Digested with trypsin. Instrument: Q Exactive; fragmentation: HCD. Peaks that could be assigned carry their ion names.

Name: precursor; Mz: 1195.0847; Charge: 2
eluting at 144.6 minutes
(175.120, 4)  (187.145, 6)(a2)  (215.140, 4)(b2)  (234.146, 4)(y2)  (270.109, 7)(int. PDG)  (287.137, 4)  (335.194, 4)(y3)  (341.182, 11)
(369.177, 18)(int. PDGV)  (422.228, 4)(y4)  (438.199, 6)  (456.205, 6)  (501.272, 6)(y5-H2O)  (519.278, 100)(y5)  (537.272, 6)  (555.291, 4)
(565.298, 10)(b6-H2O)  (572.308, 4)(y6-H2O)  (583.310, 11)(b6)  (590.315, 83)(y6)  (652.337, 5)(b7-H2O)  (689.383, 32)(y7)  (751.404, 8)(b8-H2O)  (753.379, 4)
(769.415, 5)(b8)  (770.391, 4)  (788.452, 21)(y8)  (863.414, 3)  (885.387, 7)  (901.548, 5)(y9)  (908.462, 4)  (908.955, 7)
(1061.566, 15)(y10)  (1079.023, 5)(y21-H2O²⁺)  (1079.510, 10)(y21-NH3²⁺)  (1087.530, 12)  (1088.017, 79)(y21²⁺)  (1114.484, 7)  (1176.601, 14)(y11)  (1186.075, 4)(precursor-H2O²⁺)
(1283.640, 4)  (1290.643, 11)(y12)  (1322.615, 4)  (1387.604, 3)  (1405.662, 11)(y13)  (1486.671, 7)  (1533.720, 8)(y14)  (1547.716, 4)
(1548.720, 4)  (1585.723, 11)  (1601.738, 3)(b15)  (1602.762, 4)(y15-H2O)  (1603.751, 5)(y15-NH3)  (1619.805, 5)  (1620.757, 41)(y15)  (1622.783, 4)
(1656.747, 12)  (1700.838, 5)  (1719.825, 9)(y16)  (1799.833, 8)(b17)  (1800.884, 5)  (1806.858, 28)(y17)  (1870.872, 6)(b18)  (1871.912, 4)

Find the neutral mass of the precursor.
2388.155 Da [(m/z − 1.00728) × 2].

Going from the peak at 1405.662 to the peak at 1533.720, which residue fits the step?
Taking the difference yields 128.058, in agreement with glutamine (Q), residue mass 128.059.

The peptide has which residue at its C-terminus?
Lysine (K)

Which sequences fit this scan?
TLPDGVSVSQDNN(+0.98)C(+57.02)IVVAPSTSK [almost certain]

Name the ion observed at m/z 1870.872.
That peak, m/z 1870.872, is b18: the first 18 residues (TLPDGVSVSQDNNCIVVA), charge 1+.

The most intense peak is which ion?
The peak at m/z 519.278 is the ion y5, which here means the last 5 residues (PSTSK), charge 1+.

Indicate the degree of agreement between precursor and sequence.
theoretical_mz=1195.0812; error=+2.9 ppm.